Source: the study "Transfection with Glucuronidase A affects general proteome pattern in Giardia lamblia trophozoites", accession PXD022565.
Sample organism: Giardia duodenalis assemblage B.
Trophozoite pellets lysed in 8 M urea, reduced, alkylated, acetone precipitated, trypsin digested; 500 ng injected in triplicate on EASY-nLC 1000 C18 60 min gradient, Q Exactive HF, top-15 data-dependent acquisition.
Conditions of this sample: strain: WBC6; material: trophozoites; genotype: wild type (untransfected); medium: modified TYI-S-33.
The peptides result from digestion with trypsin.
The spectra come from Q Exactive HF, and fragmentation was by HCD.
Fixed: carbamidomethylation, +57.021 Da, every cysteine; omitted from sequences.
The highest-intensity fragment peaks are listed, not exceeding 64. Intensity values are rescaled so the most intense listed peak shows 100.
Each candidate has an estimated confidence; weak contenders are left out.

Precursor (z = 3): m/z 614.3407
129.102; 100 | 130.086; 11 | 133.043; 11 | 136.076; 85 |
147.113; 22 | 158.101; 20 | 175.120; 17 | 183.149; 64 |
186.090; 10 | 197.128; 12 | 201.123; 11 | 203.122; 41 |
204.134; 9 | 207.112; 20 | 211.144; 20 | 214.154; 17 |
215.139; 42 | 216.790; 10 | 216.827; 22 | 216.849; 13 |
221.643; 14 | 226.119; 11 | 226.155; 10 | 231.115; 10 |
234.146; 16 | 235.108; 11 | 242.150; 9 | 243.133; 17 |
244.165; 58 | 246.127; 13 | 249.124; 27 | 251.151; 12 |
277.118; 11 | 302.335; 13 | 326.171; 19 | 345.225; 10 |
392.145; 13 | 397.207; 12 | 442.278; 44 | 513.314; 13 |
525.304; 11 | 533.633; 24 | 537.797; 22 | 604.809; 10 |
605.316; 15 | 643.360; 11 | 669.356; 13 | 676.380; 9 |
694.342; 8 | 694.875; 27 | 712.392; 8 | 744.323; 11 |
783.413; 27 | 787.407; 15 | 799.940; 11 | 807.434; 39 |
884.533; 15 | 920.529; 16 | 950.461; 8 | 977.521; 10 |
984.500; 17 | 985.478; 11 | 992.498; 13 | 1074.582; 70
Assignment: LEPIDAKPPQLLYESK 0.90
Elemental formula: C85H137N19O26
Monoisotopic mass: 1839.9982 Da
Mass error: +1.1 ppm
Intensity explained: 38%
Bonds covered: 6 of 15
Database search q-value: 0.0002
From protein: Casein kinase I (QR46_3910, A0A132NQ19)
Protein positions: 40-55
Annotation:
* 129.102 = y1-H2O
* 130.086 = y1-NH3
* 136.076 = imm(Y)
* 147.113 = y1
* 215.139 = a2
* 234.146 = y2
* 243.133 = b2
* 326.171 = int(PID)
* 397.207 = int(PIDA)
* 525.304 = int(PIDAK)
* 533.633 = y14³⁺
* 537.797 = y9²⁺
* 694.875 = y12²⁺
* 799.940 = y14²⁺
* 977.521 = y8
* 1074.582 = y9